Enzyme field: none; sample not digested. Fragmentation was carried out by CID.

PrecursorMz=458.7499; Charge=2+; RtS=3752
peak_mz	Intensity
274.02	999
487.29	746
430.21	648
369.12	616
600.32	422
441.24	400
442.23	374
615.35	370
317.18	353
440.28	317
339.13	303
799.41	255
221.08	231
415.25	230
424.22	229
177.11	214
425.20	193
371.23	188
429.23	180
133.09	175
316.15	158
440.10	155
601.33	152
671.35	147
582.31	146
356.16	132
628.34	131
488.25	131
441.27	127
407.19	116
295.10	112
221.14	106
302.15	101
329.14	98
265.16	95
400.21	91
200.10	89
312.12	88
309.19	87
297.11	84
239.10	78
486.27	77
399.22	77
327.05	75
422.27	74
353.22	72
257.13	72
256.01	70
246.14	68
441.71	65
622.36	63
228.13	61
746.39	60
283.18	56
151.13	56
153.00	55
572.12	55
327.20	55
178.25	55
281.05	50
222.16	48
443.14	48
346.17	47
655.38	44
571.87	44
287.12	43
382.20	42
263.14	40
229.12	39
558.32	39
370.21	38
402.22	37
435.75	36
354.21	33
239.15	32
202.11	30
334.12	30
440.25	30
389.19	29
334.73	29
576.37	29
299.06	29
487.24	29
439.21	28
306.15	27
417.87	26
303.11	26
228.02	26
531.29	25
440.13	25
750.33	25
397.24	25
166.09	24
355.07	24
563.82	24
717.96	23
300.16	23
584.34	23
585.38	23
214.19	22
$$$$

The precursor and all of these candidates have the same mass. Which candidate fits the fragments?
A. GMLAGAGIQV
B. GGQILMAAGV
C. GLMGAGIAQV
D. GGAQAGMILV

C: GLMGAGIAQV.

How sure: almost certain
Labelled peaks: 246.14 -> y2, 317.18 -> y3, 487.29 -> y5, 558.32 -> y6, 615.35 -> y7, 746.39 -> y8, 302.15 -> b3, 430.21 -> b5, 487.24 -> b6, 600.32 -> b7, 671.35 -> b8, 799.41 -> b9, 228.13 -> y2-H2O, 229.12 -> y2-NH3, 300.16 -> y3-NH3, 582.31 -> b7-H2O, 402.22 -> a5, 370.21 -> int. GIAQ